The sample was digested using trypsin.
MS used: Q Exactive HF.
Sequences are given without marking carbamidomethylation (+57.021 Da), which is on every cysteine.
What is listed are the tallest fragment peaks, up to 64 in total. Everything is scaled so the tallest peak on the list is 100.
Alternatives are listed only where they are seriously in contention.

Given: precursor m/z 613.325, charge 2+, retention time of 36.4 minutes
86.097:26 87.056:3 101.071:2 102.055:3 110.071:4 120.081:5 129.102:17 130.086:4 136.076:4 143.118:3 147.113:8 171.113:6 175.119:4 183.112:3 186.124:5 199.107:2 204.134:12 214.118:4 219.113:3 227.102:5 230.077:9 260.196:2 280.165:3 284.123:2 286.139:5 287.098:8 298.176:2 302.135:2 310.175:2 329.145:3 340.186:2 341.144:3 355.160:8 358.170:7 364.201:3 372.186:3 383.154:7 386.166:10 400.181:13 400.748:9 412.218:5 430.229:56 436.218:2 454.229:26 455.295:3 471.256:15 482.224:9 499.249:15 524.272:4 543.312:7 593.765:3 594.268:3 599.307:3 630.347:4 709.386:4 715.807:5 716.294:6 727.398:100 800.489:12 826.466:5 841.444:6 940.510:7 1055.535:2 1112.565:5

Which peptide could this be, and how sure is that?
LGDNVPSLPEGK (very strong)

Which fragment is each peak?
86.097 (immonium L/I), 87.056 (immonium N), 102.055 (immonium E), 129.102 (y1-18), 130.086 (y1-17), 143.118 (a2), 147.113 (y1), 171.113 (b2), 186.124 (y2-18), 199.107 (internal PE-28), 204.134 (y2), 214.118 (internal NV), 227.102 (internal PE), 230.077 (internal DN), 280.165 (internal PSL-18), 284.123 (internal PEG), 286.139 (b3), 287.098 (internal GDN), 298.176 (internal PSL), 329.145 (internal DNV), 340.186 (internal LPE), 364.201 (y7(2+)), 372.186 (a4), 383.154 (b4-17), 386.166 (internal GDNV), 400.181 (b4), 412.218 (y4-18), 430.229 (y4), 471.256 (a5), 482.224 (b5-17), 499.249 (b5), 524.272 (internal PSLPE), 543.312 (y5), 630.347 (y6), 709.386 (y7-18), 727.398 (y7), 826.466 (y8), 940.510 (y9), 1055.535 (y10), 1112.565 (y11)

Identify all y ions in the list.
y1, y2, y4, y5, y6, y7, y8, y9, y10 and y11.

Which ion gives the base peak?
The signal at m/z 727.398 corresponds to y7, namely the last 7 residues (PSLPEGK), charge 1+.